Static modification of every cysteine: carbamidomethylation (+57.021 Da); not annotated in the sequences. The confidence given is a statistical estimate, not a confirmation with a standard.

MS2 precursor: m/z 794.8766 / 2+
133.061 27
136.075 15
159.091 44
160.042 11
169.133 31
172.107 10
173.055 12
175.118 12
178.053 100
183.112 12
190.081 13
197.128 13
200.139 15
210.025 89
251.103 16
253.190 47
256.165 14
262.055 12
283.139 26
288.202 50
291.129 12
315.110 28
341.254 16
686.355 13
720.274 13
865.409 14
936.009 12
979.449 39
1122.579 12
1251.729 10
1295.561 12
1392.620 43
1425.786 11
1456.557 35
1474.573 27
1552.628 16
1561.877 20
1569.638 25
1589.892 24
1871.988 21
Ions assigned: 169.133: a2+ | 175.118: y1+ | 197.128: b2+ | 288.202: y2+ | 315.110: internal PGC | 865.409: y7+ | 979.449: y8+ | 1295.561: y11+ | 1392.620: y12+
Possible peptides: {"PVPGCVNTTEMDIR": "highly likely"}
Modifications: only the fixed ones; Precursor mass error: +0.1 ppm; Intensity explained: 25%; Backbone bonds with an ion: 6 of 13; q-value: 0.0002; From protein: Regulator of G-protein signaling 6 (Rgs6, Q9Z2H2); Protein positions: 205-218; Measured neutral mass: 1587.739 Da; Stretches of unproven order: P1-V2, G4-V6, T8-D12

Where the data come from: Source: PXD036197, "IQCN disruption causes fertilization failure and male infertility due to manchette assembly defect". The sample is from Mus musculus. Enzyme used for proteolysis: trypsin. The data come from Q Exactive HF. Fragment m/z values are singly charged equivalents where a charge could be assigned, and as recorded otherwise.